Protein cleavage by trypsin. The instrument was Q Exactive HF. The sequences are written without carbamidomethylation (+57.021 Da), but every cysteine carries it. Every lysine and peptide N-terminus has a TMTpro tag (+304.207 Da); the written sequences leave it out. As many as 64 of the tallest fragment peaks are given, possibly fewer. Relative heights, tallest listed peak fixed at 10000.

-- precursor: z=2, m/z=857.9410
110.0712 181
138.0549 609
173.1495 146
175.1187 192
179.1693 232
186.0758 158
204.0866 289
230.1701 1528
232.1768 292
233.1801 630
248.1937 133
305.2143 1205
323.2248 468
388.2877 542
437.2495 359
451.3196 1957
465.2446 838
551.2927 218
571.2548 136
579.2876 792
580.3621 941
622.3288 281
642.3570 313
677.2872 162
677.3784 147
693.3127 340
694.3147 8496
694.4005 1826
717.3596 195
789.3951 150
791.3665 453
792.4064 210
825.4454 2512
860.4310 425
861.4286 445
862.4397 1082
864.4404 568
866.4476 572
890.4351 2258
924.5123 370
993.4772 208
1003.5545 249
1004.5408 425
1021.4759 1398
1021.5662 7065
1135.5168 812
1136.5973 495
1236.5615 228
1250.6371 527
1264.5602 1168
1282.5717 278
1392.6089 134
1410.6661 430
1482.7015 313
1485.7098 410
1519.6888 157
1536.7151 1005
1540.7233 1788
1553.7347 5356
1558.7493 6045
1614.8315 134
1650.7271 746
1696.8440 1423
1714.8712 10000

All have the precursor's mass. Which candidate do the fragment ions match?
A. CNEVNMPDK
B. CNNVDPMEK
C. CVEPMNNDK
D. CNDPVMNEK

D, i.e. CNDPVMNEK. Matching the b and y ions to the spectrum gives 6 for A, 9 for B, 4 for C and 16 for D.

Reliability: very high
Fragment annotation:
intact tag	305.2143
a1	437.2495
y1	451.3196
b1	465.2446
a2	551.2927
internal PVMNE	571.2548
b2	579.2876
y2	580.3621
b3-NH3	677.2872
y3-NH3	677.3784
b3	694.3147
y3	694.4005
b4	791.3665
y4	825.4454
a5	862.4397
b5	890.4351
y5	924.5123
a6	993.4772
y6-H2O	1003.5545
y6-NH3	1004.5408
b6	1021.4759
y6	1021.5662
b7	1135.5168
y7	1136.5973
a8	1236.5615
y8	1250.6371
b8	1264.5602
precursor	1714.8712